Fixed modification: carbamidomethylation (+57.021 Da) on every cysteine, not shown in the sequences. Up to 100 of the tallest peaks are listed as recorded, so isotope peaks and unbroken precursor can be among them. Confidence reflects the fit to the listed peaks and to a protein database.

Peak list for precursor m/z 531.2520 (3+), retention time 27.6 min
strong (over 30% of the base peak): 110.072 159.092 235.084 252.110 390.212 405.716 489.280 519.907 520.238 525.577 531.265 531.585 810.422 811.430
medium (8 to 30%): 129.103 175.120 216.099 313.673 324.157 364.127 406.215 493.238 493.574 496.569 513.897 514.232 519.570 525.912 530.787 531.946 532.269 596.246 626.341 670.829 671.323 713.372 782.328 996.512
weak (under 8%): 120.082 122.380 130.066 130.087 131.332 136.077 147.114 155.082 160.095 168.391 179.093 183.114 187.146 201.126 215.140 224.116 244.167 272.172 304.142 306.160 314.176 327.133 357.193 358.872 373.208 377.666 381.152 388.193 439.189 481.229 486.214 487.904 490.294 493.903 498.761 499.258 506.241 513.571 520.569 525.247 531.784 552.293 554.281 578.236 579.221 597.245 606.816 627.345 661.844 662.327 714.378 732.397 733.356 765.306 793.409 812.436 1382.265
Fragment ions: immonium H = 110.072 | immonium W = 159.092 | immonium W M+1 = 160.095 | y1 = 175.120 | int SQ = 216.099 | a2 = 224.116 | b2-NH3 = 235.084 | b2 = 252.110 | y5(2+) = 313.673 | y5(2+) M+1 = 314.176 | y6(2+) = 357.193 | b3-NH3 = 364.127 | b3 = 381.152 | y3 = 390.212 | y7(2+) = 405.716 | y7(2+) M+1 = 406.215 | y4 = 489.280 | y12(3+) = 493.238 | y12(3+) M+1 = 493.574 | y8(2+) = 498.761 | y8(2+) M+1 = 499.258 | precursor-H2O(3+) = 525.247 | precursor-NH3(3+) = 525.577 | precursor-NH3(3+) M+1 = 525.912 | y9-NH3(2+) = 554.281 | b5-H2O = 578.236 | b5-NH3 = 579.221 | b5 = 596.246 | b5 M+1 = 597.245 | y5 = 626.341 | y5 M+1 = 627.345 | y11(2+) = 670.829 | y6 = 713.372 | y6 M+1 = 714.378 | b6-NH3 = 765.306 | b6 = 782.328 | y7-NH3 = 793.409 | y7 = 810.422 | y7 M+1 = 811.430 | y7 M+2 = 812.436 | y8 = 996.512
Candidate: NHESQWPSHVSQR (99%)
Elemental formula: C67H98N24O22
Mass error: +3.4 ppm
Precursor neutral mass: 1590.734 Da

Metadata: Origin (species): Homo sapiens. Peptide fragmentation: HCD.